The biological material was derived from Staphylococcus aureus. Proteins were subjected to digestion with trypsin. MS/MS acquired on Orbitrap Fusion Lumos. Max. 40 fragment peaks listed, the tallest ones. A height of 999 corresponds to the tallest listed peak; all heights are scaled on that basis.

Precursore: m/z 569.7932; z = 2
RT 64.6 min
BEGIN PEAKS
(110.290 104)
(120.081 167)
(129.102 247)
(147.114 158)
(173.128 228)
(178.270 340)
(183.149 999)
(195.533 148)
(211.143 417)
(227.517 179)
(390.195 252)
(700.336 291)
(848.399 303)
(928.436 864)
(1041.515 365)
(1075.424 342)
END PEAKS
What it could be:
1. PILDFYDQK: confident, 99%
PTMs: none
Formula: C54H79N11O16
Matched intensity: 70%
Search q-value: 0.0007
Organism: Staphylococcus aureus
Precursor neutral mass: 1137.572 Da
Order not shown by the fragments: L3-D4, F5-Y6, D7-Q8
Assignments: 183.149 a2; 928.436 y7; 211.143 b2; 1041.515 y8; 700.336 y5; 390.195 y3; 129.102 y1-H2O; 120.081 F immonium; 147.114 y1